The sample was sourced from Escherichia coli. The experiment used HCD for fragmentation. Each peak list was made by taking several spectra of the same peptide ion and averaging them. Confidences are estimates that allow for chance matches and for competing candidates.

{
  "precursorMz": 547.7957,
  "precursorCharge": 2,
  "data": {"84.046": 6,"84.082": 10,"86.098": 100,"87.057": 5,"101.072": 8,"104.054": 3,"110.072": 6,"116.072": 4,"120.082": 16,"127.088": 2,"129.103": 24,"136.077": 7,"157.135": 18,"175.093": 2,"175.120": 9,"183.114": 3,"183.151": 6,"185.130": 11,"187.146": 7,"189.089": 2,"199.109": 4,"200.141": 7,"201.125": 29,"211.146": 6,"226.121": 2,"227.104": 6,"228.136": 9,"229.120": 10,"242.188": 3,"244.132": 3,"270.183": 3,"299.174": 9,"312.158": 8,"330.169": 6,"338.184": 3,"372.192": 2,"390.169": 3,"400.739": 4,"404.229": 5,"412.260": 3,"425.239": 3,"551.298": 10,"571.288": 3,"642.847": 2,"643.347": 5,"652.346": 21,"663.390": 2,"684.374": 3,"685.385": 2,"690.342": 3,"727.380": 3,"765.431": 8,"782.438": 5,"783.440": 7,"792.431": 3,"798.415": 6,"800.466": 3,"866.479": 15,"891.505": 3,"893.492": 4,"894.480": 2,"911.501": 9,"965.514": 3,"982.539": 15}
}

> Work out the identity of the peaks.
- immonium L/I, 86.098
- a2, 201.125
- y6, 652.346
- immonium F, 120.082
- y8, 866.479
- b2, 229.120
- y5, 551.298
- y1, 175.120
- y7, 765.431
- b3-H2O, 312.158
- b3, 330.169
- y4, 404.229
- b4-H2O, 425.239

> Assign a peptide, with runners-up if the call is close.
DITLTFATGR
ID confidence: firm

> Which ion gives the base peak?
m/z 86.098 corresponds to immonium L/I, i.e. the immonium ion of leucine or isoleucine.